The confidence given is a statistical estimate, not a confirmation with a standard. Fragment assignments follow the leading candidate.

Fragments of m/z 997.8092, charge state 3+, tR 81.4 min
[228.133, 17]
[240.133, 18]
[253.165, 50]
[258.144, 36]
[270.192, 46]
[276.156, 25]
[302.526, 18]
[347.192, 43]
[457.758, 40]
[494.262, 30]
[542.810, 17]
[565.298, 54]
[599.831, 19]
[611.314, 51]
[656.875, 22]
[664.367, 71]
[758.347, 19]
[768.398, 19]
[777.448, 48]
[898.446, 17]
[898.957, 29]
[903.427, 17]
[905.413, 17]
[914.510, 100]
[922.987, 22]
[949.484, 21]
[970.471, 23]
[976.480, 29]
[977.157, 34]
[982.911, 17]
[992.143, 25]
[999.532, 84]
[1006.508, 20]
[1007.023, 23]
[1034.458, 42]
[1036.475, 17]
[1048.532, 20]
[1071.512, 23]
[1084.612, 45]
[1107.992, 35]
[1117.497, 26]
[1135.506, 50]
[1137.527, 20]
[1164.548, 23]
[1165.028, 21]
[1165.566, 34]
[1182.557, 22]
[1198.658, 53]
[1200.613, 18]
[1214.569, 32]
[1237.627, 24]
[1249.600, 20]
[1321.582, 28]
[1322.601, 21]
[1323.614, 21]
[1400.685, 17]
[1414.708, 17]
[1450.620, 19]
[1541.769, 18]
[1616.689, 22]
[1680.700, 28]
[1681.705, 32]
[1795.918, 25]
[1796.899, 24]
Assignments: internal LN at 228.133 | b4-NH3^2 at 240.133 | b2-NH3 at 253.165 | y2-H2O at 258.144 | b2 at 270.192 | y2 at 276.156 | y3 at 347.192 | y8^2 at 457.758 | y4 at 494.262 | y10^2 at 542.810 | y5 at 565.298 | y11^2 at 599.831 | b5 at 611.314 | y6 at 664.367 | b6 at 758.347 | y7 at 777.448 | b7 at 905.413 | y8 at 914.510 | y17-H2O^2 at 970.471 | precursor-CH4SO^3 at 976.480 | b16^2 at 982.911 | precursor-NH3^3 at 992.143 | b8 at 1034.458 | b9-CH4SO at 1071.512 | y10 at 1084.612 | b18^2 at 1107.992 | b9-H2O at 1117.497 | b9 at 1135.506 | y20-NH3^2 at 1182.557 | y11 at 1198.658 | b21^2 at 1249.600 | b10 at 1321.582 | b11 at 1450.620 | b13-CH4SO at 1616.689 | b13 at 1680.700 | b13 iso1 at 1681.705
Putative peptide: LRPEDM[Oxidation]FETWEDDLNGIHIVAFAEK
P(correct): 0.99
Molecular formula: C134H199N33O43S | Calculated monoisotopic mass: 2990.4120 Da | From protein: Calsequestrin-2 (Casq2, P51868) | Location: 252-276 | Stretches of unproven order: L1-R2, P3-D5, E24-K25

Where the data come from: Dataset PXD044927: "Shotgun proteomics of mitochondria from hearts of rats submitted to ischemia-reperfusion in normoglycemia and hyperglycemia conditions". Species: Rattus norvegicus. Experimental condition: material: cardiac mitochondria; treatment: ex vivo ischemia-reperfusion; medium: hyperglycemic Krebs-Henseleit buffer. Proteins were digested with trypsin. Measurements were performed with Q Exactive HF as the instrument.